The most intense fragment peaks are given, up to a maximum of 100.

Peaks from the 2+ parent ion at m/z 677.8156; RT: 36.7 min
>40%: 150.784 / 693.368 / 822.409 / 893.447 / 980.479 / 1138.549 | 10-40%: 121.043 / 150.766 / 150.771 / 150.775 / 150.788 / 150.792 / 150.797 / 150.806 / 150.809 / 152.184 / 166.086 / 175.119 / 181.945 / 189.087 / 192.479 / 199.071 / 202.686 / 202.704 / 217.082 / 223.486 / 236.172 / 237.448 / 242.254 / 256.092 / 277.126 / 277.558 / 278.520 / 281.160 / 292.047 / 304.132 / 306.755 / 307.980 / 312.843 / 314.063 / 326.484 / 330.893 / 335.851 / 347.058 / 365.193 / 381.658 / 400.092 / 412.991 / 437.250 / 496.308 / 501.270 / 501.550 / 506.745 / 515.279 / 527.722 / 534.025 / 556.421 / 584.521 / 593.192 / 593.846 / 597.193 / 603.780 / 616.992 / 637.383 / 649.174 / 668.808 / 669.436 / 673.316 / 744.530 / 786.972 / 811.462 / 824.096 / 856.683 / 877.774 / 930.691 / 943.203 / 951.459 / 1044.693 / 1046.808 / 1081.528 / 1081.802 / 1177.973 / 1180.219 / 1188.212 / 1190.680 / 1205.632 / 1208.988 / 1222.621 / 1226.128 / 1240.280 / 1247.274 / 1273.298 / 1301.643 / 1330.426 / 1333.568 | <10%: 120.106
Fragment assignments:
* 175.119 = y1
* 437.250 = y3
* 693.368 = y5
* 822.409 = y6
* 893.447 = y7
* 980.479 = y8
* 1081.528 = y9
* 1138.549 = y10
* 217.082 = b2
* 199.071 = b2-H2O
* 256.092 = b3-H2O
* 189.087 = a2
* 668.808 = prec-H2O++
Best match: DTGTSAEQQYVR, very high, 99%
Molecular formula: C55H87N17O23; Monoisotopic mass: 1353.6161 Da; Error: +0.4 ppm; Share of listed intensity explained: 25%; Backbone bonds with an ion: 8 of 11; Protein: Cullin family profile domain-containing protein (CHLRE_17g734400v5, A0A2K3CR94); Protein's organism: Chlamydomonas reinhardtii

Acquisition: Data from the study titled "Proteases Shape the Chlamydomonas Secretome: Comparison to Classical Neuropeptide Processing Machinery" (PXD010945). The material is from Chlamydomonas reinhardtii. Sample details: material: soluble secretome of mating gametes; extract: SDS-PAGE gel slice, tryptic digest. Proteolysis: trypsin. The mass spectrometer was Orbitrap Fusion.